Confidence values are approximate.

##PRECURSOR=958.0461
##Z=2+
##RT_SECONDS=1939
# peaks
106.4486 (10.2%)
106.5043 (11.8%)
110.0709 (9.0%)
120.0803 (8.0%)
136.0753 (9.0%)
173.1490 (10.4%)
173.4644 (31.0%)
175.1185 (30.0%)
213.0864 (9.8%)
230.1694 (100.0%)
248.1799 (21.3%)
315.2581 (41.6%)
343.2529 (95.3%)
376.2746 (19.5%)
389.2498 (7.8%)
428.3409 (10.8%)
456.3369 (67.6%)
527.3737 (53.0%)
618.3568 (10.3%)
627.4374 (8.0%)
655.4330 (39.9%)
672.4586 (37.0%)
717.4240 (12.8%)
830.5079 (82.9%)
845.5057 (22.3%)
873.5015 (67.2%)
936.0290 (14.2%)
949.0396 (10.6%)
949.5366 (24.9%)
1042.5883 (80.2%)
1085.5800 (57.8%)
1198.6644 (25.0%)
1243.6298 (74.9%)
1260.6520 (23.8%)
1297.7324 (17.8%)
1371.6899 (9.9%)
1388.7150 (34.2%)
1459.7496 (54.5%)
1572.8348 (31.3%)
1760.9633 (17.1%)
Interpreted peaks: cleaved tag 230.17, b1+ 343.25, y7+ 830.51, y9+ 1042.59, y10-NH3+ 1243.63, b2+ 456.34, b5+ 873.50, b7+ 1085.58, y12+ 1459.75, b3+ 527.37, a1+ 315.26, b4+ 655.43, y11+ 1388.72, y13+ 1572.83, y1+ 175.12, b8+ 1198.66, p-NH3++ 949.54, y10+ 1260.65, a5+ 845.51, b9+ 1297.73, y6+ 717.42, a2+ 428.34, p-H2O++ 949.04, y5+ 618.36, y11-NH3+ 1371.69, internal PD 213.09, a4+ 627.44, y3+ 389.25
Best match: [+229.1629]-LLAQW[+31.9898]PDIVQTTLR
Est. probability: 0.90
Formula: C84[13C]4H144N21[15N]O25; Cleavages seen: 10 of 13; Species: Chaetomium thermophilum; Observed mass: 1914.078 Da

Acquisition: In terms of species, the sample is from Thermochaetoides thermophila. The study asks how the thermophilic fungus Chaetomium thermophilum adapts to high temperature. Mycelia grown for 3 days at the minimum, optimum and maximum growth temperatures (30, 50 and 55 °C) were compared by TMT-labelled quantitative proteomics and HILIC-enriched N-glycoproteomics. Experimental condition: strain: CGMCC 3.17990; material: mycelium; medium: CCM medium; time: 3 days growth; temperature: 30, 50 and 55 °C mixed in one TMT set; fraction: 12. The digesting enzyme was trypsin. Measured on Q Exactive Plus (HCD).